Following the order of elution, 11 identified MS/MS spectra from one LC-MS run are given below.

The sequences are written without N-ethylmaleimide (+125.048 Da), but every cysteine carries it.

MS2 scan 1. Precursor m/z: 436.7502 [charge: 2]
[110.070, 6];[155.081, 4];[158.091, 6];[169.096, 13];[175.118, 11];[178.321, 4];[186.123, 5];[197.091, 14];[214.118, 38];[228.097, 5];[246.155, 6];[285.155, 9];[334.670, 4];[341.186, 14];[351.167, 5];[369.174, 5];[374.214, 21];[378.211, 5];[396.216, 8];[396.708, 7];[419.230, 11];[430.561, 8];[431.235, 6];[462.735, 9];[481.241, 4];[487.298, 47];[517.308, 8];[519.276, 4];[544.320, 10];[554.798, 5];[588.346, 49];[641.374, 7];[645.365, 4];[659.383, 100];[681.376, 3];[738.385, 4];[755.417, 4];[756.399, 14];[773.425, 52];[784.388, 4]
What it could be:
#1 VNATLQAR [0.99]
Chemical formula: C36H65N13O12 | Calculated mass: 871.4876 Da | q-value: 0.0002 | Observed mass: 871.486 Da | Residues the ladder does not order: none
Fragment assignments: {"659.383": "y6", "773.425": "y7", "588.346": "y5", "487.298": "y4", "214.118": "b2", "374.214": "y3", "197.091": "b2-NH3", "756.399": "y7-NH3", "175.118": "y1", "285.155": "b3", "641.374": "y6-H2O", "246.155": "y2", "158.091": "y1-NH3", "186.123": "a2", "378.211": "y7-H2O++", "369.174": "b4-NH3", "755.417": "y7-H2O"}

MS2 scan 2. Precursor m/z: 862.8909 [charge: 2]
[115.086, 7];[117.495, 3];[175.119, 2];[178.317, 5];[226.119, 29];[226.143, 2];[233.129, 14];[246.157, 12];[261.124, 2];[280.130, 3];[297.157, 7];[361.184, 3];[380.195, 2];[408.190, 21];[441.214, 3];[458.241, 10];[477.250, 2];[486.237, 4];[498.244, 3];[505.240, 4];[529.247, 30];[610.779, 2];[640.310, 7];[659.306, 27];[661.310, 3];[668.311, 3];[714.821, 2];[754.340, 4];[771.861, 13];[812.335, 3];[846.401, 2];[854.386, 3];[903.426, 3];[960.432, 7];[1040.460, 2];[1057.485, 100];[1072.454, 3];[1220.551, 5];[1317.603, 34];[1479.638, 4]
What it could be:
#1 [Gln->pyro-Glu]-QAPQPYPGGGQYHDAR [0.99]
Chemical formula: C76H105N23O24 | Calculated mass: 1723.7703 Da | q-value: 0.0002 | Observed mass: 1723.767 Da | Residues the ladder does not order: Q1-A2, G8-Q11
Fragment assignments: {"1057.485": "y10", "1317.603": "y12", "529.247": "y10++", "226.119": "int. PQ", "659.306": "y12++", "408.190": "b4", "233.129": "int. PY-CO", "771.861": "y14++", "246.157": "y2", "960.432": "y9", "640.310": "a6", "297.157": "int. APQ", "1220.551": "y11", "486.237": "int. PQPY", "1479.638": "b14", "505.240": "b5", "661.310": "y5", "668.311": "b6", "498.244": "y4", "854.386": "precursor-NH3++", "280.130": "b3", "361.184": "y3", "261.124": "int. PY", "380.195": "a4", "175.119": "y1", "714.821": "y13-NH3++", "1040.460": "y10-NH3", "610.779": "y11++", "477.250": "a5"}

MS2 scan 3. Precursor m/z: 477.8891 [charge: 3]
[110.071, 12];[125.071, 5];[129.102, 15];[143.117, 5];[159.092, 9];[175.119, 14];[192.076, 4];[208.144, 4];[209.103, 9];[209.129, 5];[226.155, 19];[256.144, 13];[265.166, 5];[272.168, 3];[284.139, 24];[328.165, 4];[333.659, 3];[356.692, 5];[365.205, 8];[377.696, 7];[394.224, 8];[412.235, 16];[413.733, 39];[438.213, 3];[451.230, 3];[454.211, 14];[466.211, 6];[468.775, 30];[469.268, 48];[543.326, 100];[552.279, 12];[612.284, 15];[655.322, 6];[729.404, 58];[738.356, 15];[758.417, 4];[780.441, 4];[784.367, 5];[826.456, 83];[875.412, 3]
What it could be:
#1 AHGQYHWTFER [0.90]
Chemical formula: C66H86N20O17 | Calculated mass: 1430.6480 Da | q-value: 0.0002 | Observed mass: 1430.645 Da | Residues the ladder does not order: G3-Y5, F9-E10
Fragment assignments: {"612.284": "y9++", "738.356": "y5", "454.211": "y10+++", "175.119": "y1", "552.279": "y4", "110.071": "Imm-H", "159.092": "Imm-W", "209.103": "b2", "451.230": "y3", "875.412": "y6", "438.213": "y6++"}
Likely also present: KPWPSIAR, charge 2, m/z 477.78; its peaks: b2 226.155, b3 412.235, y5 543.326, y6 729.404, b7 780.441, y7 826.456

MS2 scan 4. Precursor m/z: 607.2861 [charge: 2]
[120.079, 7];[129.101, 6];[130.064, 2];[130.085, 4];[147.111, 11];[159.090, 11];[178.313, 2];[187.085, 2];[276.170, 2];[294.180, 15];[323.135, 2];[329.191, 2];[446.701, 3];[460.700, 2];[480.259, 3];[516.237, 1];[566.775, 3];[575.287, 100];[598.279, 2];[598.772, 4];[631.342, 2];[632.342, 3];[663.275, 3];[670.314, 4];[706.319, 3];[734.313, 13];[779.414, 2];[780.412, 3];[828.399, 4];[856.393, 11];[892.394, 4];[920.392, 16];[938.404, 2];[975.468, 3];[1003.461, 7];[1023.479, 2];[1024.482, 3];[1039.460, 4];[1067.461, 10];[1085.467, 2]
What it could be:
#1 REETM[Oxidation]AWFK [0.95]
Chemical formula: C54H80N14O16S | Calculated mass: 1212.5597 Da | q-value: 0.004 | Observed mass: 1212.558 Da | Residues the ladder does not order: R1-T4
Fragment assignments: {"575.287": "precursor-CH4SO++", "920.392": "b7", "294.180": "y2", "734.313": "b6", "159.090": "Imm-W", "147.111": "y1", "856.393": "b7-CH4SO", "1067.461": "b8", "120.079": "Imm-F", "1003.461": "b8-CH4SO", "129.101": "y1-H2O", "892.394": "a7", "598.772": "precursor-NH3++", "670.314": "b6-CH4SO", "130.085": "y1-NH3", "1039.460": "y8-H2O", "706.319": "a6", "663.275": "b5", "480.259": "y3", "598.279": "precursor-H2O++", "460.700": "b7++", "276.170": "y2-H2O", "323.135": "b5-H2O++", "516.237": "b4"}

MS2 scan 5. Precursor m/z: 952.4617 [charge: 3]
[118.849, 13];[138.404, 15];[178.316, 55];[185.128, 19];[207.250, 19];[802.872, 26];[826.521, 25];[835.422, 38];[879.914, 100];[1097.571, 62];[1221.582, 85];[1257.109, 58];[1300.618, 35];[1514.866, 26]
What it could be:
#1 LAASAGNSRPATPGPASGNDEVSEETTLR [0.90]
Chemical formula: C116H191N37O47 | Calculated mass: 2854.3693 Da | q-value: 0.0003 | Observed mass: 2854.363 Da | Residues the ladder does not order: L1-A2, G6-T12, P13-G14, P15-V22, S23-R29
Fragment assignments: {"879.914": "y17++", "1221.582": "y24++", "1097.571": "b12", "1257.109": "y25++", "835.422": "y7", "1300.618": "y26++", "802.872": "y15++", "185.128": "b2"}

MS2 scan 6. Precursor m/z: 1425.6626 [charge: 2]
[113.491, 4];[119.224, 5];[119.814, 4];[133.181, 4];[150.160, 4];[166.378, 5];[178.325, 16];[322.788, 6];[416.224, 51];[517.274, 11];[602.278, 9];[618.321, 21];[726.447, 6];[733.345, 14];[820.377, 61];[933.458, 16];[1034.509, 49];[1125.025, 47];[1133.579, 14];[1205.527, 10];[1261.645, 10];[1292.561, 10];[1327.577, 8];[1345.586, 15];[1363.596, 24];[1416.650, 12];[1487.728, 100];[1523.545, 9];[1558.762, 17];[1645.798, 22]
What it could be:
#1 LASSNEPSSSSSASAPEQVTISDTTPSGR [0.90]
Chemical formula: C114H188N34O51 | Calculated mass: 2849.3163 Da | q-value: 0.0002 | Observed mass: 2849.311 Da | Residues the ladder does not order: L1-E6, P7-A13, P16-E17, P26-R29
Fragment assignments: {"1487.728": "y14", "820.377": "y8", "416.224": "y4", "1034.509": "y10", "1125.025": "y23++", "1363.596": "b15", "1645.798": "y16", "618.321": "y6", "1558.762": "y15", "933.458": "y9", "1345.586": "b15-H2O", "733.345": "y7", "1133.579": "y11", "1416.650": "precursor-H2O++", "517.274": "y5", "1205.527": "b13", "1292.561": "b14", "1261.645": "y12", "602.278": "b6"}

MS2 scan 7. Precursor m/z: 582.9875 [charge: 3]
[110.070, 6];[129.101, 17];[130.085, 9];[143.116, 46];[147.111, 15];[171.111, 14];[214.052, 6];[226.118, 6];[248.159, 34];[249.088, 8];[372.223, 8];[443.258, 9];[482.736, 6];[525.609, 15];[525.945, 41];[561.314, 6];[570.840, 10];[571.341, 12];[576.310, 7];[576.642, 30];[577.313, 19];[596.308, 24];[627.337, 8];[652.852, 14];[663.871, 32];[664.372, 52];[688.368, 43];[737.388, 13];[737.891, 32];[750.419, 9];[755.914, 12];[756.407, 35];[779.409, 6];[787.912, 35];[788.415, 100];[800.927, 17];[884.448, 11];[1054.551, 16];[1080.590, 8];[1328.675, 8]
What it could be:
#1 LRDELEQLGHIAPQK [0.99]
Chemical formula: C76H127N23O24 | Calculated mass: 1745.9424 Da | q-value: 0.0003 | Observed mass: 1745.941 Da | Residues the ladder does not order: L1-L5, E6-Q7, P13-Q14
Fragment assignments: {"688.368": "b12++", "596.308": "b10++", "577.313": "precursor-NH3+++", "129.101": "y1-H2O", "800.927": "b14++", "1054.551": "b9", "147.111": "y1", "652.852": "b11++", "884.448": "b7", "443.258": "y4", "130.085": "y1-NH3", "750.419": "y7", "372.223": "y3", "627.337": "b5", "110.070": "Imm-H"}

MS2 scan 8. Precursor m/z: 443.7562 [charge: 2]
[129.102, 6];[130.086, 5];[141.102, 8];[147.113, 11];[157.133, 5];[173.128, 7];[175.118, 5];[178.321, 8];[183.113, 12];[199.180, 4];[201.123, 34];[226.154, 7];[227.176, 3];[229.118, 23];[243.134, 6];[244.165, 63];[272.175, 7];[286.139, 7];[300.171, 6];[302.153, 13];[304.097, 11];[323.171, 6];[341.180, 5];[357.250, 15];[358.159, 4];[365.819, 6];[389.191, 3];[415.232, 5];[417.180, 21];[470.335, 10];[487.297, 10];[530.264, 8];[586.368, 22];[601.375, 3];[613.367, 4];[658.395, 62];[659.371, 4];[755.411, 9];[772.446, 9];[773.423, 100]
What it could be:
#1 IDGMILPK [0.99]
Chemical formula: C40H71N9O11S | Calculated mass: 885.4994 Da | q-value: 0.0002 | Observed mass: 885.498 Da | Residues the ladder does not order: none
Fragment assignments: {"773.423": "y7", "244.165": "y2", "658.395": "y6", "201.123": "a2", "229.118": "b2", "417.180": "b4", "357.250": "y3", "302.153": "int. GMI", "304.097": "int. DGM", "147.113": "y1", "470.335": "y4", "755.411": "y7-H2O", "530.264": "b5", "286.139": "b3", "226.154": "y2-H2O", "129.102": "y1-H2O", "130.086": "y1-NH3", "199.180": "int. IL-CO", "601.375": "y5", "227.176": "int. IL"}

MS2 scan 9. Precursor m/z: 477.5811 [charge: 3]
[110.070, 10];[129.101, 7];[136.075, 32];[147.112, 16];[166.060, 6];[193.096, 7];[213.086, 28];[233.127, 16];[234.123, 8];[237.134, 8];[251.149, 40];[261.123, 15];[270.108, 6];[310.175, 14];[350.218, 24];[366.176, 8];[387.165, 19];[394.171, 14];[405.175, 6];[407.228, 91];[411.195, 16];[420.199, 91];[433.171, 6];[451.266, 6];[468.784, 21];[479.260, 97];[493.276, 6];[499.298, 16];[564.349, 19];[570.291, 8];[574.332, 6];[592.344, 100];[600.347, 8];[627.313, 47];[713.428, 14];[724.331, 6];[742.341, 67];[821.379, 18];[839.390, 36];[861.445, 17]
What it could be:
#1 IHVELPDGYPYK [0.99]
Chemical formula: C68H99N15O19 | Calculated mass: 1429.7242 Da | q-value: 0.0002 | Observed mass: 1429.721 Da | Residues the ladder does not order: I1-H2
Fragment assignments: {"592.344": "b5", "479.260": "b4", "407.228": "y3", "420.199": "y7++", "742.341": "y6", "627.313": "y5", "251.149": "b2", "839.390": "y7", "136.075": "Imm-Y", "213.086": "int. PD", "350.218": "b3", "564.349": "a5", "821.379": "y7-H2O", "861.445": "b8", "147.112": "y1", "233.127": "int. YP-CO", "411.195": "y7-H2O++", "261.123": "int. YP", "310.175": "y2", "110.070": "Imm-H", "237.134": "int. HV", "570.291": "y4", "366.176": "int. HVE", "129.101": "y1-H2O", "451.266": "a4", "270.108": "int. PDG", "724.331": "y6-H2O", "433.171": "int. PDGY", "574.332": "b5-H2O"}

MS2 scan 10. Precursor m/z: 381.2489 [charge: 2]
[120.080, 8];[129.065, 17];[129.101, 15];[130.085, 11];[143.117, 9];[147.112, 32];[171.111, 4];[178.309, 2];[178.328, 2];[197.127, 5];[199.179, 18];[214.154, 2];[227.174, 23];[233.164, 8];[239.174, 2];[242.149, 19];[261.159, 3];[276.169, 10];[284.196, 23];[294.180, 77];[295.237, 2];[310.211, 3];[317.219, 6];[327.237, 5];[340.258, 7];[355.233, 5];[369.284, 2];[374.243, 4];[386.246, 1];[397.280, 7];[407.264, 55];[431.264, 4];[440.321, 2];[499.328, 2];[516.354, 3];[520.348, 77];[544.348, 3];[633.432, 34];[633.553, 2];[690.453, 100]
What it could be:
#1 AGLLLFK [0.99]
Chemical formula: C38H64N8O8 | Calculated mass: 760.4847 Da | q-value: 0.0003 | Observed mass: 760.483 Da | Residues the ladder does not order: none
Fragment assignments: {"690.453": "y6", "294.180": "y2", "520.348": "y4", "407.264": "y3", "633.432": "y5", "147.112": "y1", "284.196": "int. GLL", "227.174": "int. LL", "242.149": "b3", "199.179": "int. LL-CO", "129.065": "b2", "129.101": "y1-H2O", "130.085": "y1-NH3", "276.169": "y2-H2O", "143.117": "int. GL-CO", "233.164": "int. LF-CO", "120.080": "Imm-F", "340.258": "int. LLL", "397.280": "int. GLLL", "317.219": "y5++", "327.237": "a4", "355.233": "b4", "171.111": "int. GL", "374.243": "int. LLF", "261.159": "int. LF", "214.154": "a3"}

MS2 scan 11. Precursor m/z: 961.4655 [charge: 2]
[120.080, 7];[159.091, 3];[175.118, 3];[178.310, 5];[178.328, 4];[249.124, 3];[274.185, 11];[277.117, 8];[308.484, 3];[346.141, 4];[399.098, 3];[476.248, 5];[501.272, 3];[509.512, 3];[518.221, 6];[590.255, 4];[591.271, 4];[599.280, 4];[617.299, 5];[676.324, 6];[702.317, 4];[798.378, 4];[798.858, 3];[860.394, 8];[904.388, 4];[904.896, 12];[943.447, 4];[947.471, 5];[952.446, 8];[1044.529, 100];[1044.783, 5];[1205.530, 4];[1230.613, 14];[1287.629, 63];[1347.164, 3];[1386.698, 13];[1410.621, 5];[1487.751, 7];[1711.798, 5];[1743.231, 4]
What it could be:
#1 FESATVGWPSAIAESDVR [0.99]
Chemical formula: C85H128N22O29 | Calculated mass: 1920.9218 Da | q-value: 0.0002 | Observed mass: 1920.916 Da | Residues the ladder does not order: F1-E2, S3-A4, S10-I12, A13-E14, S15-D16
Fragment assignments: {"1044.529": "y10", "1287.629": "y12", "1230.613": "y11", "1386.698": "y13", "274.185": "y2", "952.446": "precursor-H2O++", "860.394": "b8-H2O", "277.117": "b2", "120.080": "Imm-F", "1487.751": "y14", "518.221": "b5-H2O", "676.324": "y6", "947.471": "y9", "617.299": "b6-H2O", "476.248": "y4", "346.141": "b3-H2O", "159.091": "Imm-W", "249.124": "a2", "175.118": "y1"}

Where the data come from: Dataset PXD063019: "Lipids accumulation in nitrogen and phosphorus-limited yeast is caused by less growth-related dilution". Species in the dataset: Yarrowia lipolytica and Rhodotorula toruloides. The study tests whether lipid accumulation in nitrogen- or phosphorus-limited oleaginous yeasts comes from higher lipid biosynthetic flux or from less dilution by growth, using 13C-glucose tracing and quantitative proteomics in Rhodotorula toruloides and Yarrowia lipolytica. These runs are label-free, absolute-quantification proteomics of R. toruloides lysate spiked with the UPS2 standard and fractionated by reverse-phase HPLC. Sample details: strain: IFO0880; material: cells; method: label-free data-dependent acquisition, Orbitrap Fusion Lumos. Peptides were produced with trypsin as the protease. Fragmentation = HCD.